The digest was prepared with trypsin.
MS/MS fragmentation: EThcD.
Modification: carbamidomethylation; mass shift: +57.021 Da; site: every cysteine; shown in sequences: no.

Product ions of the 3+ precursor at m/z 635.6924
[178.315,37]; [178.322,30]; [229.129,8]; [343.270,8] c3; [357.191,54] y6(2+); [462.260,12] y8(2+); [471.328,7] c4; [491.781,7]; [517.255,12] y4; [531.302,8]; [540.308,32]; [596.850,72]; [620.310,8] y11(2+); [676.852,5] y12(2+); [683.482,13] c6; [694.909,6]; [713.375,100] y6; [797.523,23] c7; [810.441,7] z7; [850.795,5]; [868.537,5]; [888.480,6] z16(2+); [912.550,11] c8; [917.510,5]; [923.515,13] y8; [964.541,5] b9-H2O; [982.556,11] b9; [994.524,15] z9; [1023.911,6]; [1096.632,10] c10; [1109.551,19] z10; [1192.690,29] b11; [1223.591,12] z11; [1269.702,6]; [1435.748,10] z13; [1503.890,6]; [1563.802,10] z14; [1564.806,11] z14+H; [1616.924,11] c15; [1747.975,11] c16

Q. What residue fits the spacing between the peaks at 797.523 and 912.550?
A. The difference is 115.027, which corresponds to aspartate (D), residue mass 115.027.

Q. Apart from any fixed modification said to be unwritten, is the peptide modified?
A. Modifications to report: none.

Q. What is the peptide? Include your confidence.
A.
1. LVLQVLNDSPLPVPNMR [0.99]

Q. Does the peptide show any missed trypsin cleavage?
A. Missed sites: 0.

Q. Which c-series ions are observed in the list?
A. c3, c4, c6, c7, c8, c10, c15 and c16.